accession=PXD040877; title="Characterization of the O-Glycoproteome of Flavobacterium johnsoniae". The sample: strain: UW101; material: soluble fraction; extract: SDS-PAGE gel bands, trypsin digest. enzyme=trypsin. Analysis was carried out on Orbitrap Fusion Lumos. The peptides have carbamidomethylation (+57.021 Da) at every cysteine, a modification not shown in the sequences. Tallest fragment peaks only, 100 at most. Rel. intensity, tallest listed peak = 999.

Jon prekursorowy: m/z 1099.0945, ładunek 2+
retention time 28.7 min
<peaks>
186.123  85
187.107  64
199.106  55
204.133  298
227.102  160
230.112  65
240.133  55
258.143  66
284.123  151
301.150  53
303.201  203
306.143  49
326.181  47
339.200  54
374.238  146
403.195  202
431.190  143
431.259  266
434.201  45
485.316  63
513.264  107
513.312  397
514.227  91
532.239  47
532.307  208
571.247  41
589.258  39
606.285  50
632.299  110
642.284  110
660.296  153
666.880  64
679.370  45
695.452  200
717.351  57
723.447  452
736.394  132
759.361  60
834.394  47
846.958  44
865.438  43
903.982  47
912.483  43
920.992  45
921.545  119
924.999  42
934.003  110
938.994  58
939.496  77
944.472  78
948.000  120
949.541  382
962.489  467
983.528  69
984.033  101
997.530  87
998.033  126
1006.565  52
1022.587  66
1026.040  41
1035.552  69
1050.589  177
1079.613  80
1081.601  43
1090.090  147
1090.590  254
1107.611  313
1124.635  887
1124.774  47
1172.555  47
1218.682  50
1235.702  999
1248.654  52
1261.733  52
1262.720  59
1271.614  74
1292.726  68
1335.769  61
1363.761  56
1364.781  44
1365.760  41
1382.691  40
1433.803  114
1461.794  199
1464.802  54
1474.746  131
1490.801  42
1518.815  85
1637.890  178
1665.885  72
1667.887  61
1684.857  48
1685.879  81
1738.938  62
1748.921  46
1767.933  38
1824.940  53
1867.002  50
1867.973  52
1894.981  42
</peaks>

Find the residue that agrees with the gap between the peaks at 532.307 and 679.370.
Between the peaks lies a gap of 147.063, matching phenylalanine (F), for which the residue mass is 147.068.

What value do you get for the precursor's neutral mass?
That works out to 2196.174 Da: (m/z − 1.00728) × 2.

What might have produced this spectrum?
GISVRPLPETGKPEGFTGAVGK
Confidence: 99%

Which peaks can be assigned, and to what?
204.13: y2, 303.20: y3, 374.24: y4, 431.26: y5, 532.31: y6, 679.37: y7, 736.39: y8, 865.44: y9, 962.49: y10, 1090.59: y11, 1248.65: y13, 1474.75: y15, 920.99: y18++, 258.14: b3, 513.31: b5, 723.45: b7, 949.54: b9, 1050.59: b10, 1107.61: b11, 1235.70: b12, 666.88: b13++, 1461.79: b14, 1518.82: b15, 1665.89: b16, 912.48: b18++, 1894.98: b19, 948.00: b19++, 997.53: b20++, 1026.04: b21++, 186.12: y2-H2O, 187.11: y2-NH3, 944.47: y10-H2O, 240.13: b3-H2O, 339.20: b4-H2O, 1218.68: b12-NH3, 1748.92: b17-H2O, 938.99: b19-H2O++, 485.32: a5, 695.45: a7, 921.55: a9, 1022.59: a10, 1079.61: a11, 1433.80: a14, 1637.89: a16, 1867.00: a19, 1090.09: precursor-H2O++, 199.11: int(PE-CO), 227.10: int(PE), 230.11: int(TGA), 284.12: int(PEG), 306.14: int(GFT), 431.19: int(PEGF), 513.26: int(PETGK), 532.24: int(PEGFT), 589.26: int(PEGFTG), 939.50: b19-H2O++ M+1, 998.03: b20++ M+1

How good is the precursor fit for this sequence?
The calculated value is m/z 1099.1024, and the resulting error is -7.2 ppm.

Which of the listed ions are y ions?
y2, y3, y4, y5, y6, y7, y8, y9, y10, y11, y13, y15 and y18.

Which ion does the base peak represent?
m/z 1235.702 is due to b12, that is, the first 12 residues (GISVRPLPETGK), charge 1+.

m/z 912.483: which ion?
At m/z 912.483: b18++, corresponding to the first 18 residues (GISVRPLPETGKPEGFTG), charge 2+.